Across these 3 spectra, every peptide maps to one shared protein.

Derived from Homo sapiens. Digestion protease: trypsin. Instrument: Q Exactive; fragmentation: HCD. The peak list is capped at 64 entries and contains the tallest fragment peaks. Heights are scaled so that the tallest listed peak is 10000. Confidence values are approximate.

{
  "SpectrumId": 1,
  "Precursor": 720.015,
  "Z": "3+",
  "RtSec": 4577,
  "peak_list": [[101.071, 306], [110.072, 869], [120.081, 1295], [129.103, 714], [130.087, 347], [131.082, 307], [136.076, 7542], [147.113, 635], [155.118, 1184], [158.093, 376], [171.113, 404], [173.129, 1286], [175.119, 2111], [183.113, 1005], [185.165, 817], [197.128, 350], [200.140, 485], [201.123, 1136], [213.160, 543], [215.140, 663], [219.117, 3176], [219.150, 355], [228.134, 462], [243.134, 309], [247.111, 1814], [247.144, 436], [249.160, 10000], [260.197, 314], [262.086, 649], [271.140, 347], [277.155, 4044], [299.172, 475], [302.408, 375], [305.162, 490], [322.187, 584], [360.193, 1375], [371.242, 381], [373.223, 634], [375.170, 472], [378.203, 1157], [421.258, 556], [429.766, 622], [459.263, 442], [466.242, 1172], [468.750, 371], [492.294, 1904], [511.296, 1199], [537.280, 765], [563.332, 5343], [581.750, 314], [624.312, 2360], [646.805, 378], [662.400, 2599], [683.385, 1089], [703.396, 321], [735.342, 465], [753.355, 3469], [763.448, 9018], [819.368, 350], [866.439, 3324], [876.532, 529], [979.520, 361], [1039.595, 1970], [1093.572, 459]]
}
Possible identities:
* M(+15.99)VTK(+114.04)NDVM(+15.99)NLLESAGFSR [high, 98%]
Labelled peaks: y1 (175.119), y4 (466.242), y5 (537.280), y6 (624.312), y7 (753.355), y8 (866.439), y9 (979.520), y10 (1093.572), b2 (247.111), b6 (819.368), b10++ (646.805), y1-NH3 (158.093), y7-H2O (735.342), b2-CH4SO (183.113), b9-NH3++ (581.750), a2 (219.117), int M(+15.99)NL (375.170), imm. F (120.081)

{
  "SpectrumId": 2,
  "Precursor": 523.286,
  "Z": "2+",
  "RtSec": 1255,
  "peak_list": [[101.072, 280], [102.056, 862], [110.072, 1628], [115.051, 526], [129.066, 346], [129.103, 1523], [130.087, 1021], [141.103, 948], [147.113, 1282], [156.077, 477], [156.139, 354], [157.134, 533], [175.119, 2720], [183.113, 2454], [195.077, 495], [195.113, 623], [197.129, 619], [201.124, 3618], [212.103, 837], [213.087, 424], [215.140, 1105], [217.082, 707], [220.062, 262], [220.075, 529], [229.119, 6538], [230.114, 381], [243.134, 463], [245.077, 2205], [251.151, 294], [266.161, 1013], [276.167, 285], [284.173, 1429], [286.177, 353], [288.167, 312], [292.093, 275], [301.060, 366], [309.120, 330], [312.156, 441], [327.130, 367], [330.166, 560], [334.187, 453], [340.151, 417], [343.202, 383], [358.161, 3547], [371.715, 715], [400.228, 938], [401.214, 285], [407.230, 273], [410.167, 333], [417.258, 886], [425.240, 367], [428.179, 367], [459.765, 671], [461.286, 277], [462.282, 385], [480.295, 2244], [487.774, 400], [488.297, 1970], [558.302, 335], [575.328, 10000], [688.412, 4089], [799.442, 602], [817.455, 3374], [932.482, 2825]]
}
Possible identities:
* LDELSAK(+114.04)R [high, 99%]
Labelled peaks: y1 (175.119), y2 (417.258), y3 (488.297), y4 (575.328), y4++ (288.167), y5 (688.412), y6 (817.455), y7 (932.482), b2 (229.119), b3 (358.161), y2-NH3 (400.228), y4-NH3 (558.302), y6-H2O (799.442), b3-H2O (340.151), a2 (201.124), a3 (330.166), int EL-CO (215.140), int DE-CO (217.082), int EL (243.134), int DE (245.077), int SAK(+114.04) (401.214), imm. E (102.056)

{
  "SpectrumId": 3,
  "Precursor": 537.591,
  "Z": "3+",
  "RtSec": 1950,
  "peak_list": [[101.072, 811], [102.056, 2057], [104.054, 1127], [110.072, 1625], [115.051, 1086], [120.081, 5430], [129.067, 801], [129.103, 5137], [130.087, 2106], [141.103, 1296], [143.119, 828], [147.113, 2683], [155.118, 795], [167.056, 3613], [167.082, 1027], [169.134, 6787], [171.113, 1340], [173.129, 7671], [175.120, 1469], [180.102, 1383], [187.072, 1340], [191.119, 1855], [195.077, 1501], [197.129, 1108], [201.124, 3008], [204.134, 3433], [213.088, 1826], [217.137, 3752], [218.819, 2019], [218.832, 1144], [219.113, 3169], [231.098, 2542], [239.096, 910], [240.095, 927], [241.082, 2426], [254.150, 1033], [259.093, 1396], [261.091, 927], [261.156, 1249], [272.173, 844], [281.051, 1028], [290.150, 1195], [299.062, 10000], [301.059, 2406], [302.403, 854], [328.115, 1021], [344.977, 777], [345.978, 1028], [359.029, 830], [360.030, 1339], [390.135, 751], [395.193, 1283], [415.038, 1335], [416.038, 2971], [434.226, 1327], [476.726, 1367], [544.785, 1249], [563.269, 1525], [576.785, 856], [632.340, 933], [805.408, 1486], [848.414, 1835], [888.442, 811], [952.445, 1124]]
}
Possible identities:
* EESISLM(+15.99)K(+114.04)ETEGK [high, 99%]
Labelled peaks: y1 (147.113), y2 (204.134), y4 (434.226), y5 (563.269), y6 (805.408), y7 (952.445), y7++ (476.726), y9++ (576.785), b2 (259.093), y1-H2O (129.103), y1-NH3 (130.087), y7-CH4SO (888.442), y9-CH4SO++ (544.785), b2-H2O (241.082), b3-H2O (328.115), a1 (102.056), a2 (231.098), imm. M (104.054)

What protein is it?
Structural maintenance of chromosomes protein 3 (SMC3, Q9UQE7).

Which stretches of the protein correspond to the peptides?
MVTKNDVMNLLESAGFSR (115-132), EESISLMKETEGK (173-185), LDELSAKR (239-246).

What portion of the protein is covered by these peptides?
The protein has 1217 residues and they cover 39 of them (3%).